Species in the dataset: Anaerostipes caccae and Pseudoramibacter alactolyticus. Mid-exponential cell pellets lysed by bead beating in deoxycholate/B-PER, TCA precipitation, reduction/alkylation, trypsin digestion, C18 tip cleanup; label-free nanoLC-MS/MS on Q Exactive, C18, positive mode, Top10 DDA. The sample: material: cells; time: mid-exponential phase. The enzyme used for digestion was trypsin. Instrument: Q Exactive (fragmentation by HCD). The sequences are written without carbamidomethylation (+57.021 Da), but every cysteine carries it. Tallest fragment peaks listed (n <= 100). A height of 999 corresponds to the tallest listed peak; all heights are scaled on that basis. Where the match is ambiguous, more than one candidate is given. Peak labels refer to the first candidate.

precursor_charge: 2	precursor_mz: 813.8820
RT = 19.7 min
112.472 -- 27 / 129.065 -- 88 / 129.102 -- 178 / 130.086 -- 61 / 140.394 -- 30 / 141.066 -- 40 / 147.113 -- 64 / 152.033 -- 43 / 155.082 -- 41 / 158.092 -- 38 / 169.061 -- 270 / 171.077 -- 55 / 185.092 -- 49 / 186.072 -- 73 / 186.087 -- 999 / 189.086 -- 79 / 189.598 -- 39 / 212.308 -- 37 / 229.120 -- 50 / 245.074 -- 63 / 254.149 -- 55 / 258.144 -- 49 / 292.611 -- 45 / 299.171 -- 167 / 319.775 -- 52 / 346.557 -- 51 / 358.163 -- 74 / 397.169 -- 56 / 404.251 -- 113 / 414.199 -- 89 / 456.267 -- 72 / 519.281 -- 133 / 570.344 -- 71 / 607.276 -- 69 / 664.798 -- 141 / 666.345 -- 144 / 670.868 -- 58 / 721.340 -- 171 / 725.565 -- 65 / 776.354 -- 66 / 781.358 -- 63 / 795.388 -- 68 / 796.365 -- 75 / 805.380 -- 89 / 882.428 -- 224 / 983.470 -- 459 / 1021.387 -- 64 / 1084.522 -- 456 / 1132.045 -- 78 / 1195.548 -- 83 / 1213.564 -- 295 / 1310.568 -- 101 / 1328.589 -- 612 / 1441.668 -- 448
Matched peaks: y1 (147.113), y3 (404.251), y4 (519.281), y5 (666.345), y6 (795.388), y7 (882.428), y8 (983.470), y9 (1084.522), y10 (1213.564), y10(2+) (607.276), y11 (1328.589), y11(2+) (664.798), y12 (1441.668), y12(2+) (721.340), b2 (186.087), b3 (299.171), b4 (414.199), y1-H2O (129.102), y1-NH3 (130.086), y2-H2O (258.144), y10-H2O (1195.548), y11-H2O (1310.568), y13-H2O(2+) (776.354), b2-NH3 (169.061), b4-NH3 (397.169), a2 (158.092), precursor-NH3(2+) (805.380), TS-H2O internal (171.077), TS internal (189.086), LD internal (229.120), LDE internal (358.163)
Peptide candidates:
- GQLDETTSEFDKEK, 0.99
Modifications: none | Calculated monoisotopic mass: 1625.7421 Da | Error: +4.5 ppm | Intensity explained: 82% | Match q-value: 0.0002 | From protein: Chaperonin GroEL (groL, B0MGN8) | Location: 349-362 | Precursor neutral mass: 1625.749 Da | Order not shown by the fragments: G1-Q2, K12-E13